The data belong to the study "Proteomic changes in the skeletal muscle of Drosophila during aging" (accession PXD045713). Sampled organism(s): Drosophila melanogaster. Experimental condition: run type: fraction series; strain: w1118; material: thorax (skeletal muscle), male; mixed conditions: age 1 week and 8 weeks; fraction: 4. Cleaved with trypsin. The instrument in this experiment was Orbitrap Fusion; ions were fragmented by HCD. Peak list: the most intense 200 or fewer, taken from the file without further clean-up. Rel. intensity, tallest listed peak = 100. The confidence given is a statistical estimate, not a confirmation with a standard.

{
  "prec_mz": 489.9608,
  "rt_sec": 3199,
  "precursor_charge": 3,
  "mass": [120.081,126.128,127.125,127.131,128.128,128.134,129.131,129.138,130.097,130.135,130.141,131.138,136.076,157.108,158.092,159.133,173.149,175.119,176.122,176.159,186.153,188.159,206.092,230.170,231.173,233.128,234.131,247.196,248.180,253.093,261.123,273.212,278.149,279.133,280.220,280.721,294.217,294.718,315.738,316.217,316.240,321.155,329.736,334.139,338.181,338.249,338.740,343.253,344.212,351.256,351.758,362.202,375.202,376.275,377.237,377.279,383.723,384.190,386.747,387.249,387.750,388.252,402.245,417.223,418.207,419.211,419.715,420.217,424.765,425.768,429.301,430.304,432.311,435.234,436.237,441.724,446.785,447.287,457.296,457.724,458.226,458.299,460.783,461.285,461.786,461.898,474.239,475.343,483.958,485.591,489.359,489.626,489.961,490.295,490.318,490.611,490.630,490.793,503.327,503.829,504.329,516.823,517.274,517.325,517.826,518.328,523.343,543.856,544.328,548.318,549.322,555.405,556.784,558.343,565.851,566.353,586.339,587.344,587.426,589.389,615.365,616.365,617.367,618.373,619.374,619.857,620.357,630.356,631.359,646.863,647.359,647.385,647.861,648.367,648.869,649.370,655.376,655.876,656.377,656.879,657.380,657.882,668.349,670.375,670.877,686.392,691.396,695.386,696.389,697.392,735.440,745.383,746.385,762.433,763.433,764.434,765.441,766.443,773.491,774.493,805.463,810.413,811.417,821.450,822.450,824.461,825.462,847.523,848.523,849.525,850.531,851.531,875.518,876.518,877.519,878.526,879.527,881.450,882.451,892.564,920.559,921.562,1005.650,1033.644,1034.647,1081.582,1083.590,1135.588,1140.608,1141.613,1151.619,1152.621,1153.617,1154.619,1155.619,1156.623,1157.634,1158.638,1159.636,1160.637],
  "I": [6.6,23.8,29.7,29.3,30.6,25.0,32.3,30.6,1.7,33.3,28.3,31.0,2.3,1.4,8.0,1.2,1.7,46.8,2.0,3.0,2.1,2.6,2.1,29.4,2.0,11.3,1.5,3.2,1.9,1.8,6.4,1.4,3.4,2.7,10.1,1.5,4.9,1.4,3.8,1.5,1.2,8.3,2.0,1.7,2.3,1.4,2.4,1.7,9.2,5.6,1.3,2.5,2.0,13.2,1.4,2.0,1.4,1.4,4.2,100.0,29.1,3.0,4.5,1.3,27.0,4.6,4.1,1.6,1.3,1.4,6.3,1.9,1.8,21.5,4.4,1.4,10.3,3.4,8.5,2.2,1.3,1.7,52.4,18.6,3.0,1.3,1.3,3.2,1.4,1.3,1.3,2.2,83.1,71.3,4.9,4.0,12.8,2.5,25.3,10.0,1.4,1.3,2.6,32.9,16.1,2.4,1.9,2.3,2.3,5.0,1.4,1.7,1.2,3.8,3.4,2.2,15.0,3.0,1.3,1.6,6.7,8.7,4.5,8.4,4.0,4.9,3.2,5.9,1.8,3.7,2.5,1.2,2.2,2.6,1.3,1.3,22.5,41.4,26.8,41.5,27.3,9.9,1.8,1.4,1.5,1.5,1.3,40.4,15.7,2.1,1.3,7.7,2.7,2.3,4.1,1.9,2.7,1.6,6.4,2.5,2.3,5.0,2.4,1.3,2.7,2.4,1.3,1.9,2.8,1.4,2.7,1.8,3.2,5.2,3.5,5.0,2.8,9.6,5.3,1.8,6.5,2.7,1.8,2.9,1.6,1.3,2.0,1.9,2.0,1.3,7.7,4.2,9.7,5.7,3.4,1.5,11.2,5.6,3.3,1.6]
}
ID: [TMT6plex]-K[TMT6plex]ADFIPYR (high, 99%)
Calculated monoisotopic mass: 1466.8651 Da | Mass error: -3.1 ppm | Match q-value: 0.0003 | Protein: Kinesin-like protein unc-104 (unc-104, A1ZAJ2) | Taxon: Drosophila melanogaster | Observed mass: 1466.861 Da | Residues the ladder does not order: none
Annotation: {"175.119": "y1", "338.181": "y2", "435.234": "y3", "548.318": "y4", "695.386": "y5", "810.413": "y6", "881.450": "y7", "587.426": "b1", "294.217": "b1++", "329.736": "b2++", "773.491": "b3", "387.249": "b3++", "920.559": "b4", "460.783": "b4++", "1033.644": "b5", "517.325": "b5++", "565.851": "b6++", "647.385": "b7++", "157.108": "y1-H2O", "158.092": "y1-NH3", "321.155": "y2-NH3", "417.223": "y3-H2O", "418.207": "y3-NH3", "892.564": "a4", "1005.650": "a5", "483.958": "prec-H2O+++", "489.961": "prec+++", "233.128": "int(PY-CO)", "261.123": "int(PY)", "334.139": "int(ADF)", "120.081": "F immonium", "136.076": "Y immonium", "230.170": "cleaved tag", "126.128": "tag reporter", "127.125": "tag reporter", "127.131": "tag reporter", "128.128": "tag reporter", "128.134": "tag reporter", "129.131": "tag reporter", "129.138": "tag reporter", "130.135": "tag reporter", "130.141": "tag reporter", "131.138": "tag reporter", "176.122": "y1 M+1", "231.173": "cleaved tag M+1", "234.131": "int(PY-CO) M+1", "294.718": "b1++ M+1", "387.750": "b3++ M+1", "388.252": "b3++ M+2", "419.211": "y3-NH3 M+1", "420.217": "y3-NH3 M+2", "436.237": "y3 M+1", "461.285": "b4++ M+1", "461.786": "b4++ M+2", "490.295": "prec+++ M+1", "490.630": "prec+++ M+2", "517.826": "b5++ M+1", "518.328": "b5++ M+2", "549.322": "y4 M+1", "566.353": "b6++ M+1", "696.389": "y5 M+1", "697.392": "y5 M+2", "774.493": "b3 M+1", "811.417": "y6 M+1", "882.451": "y7 M+1", "921.562": "b4 M+1", "1034.647": "b5 M+1"}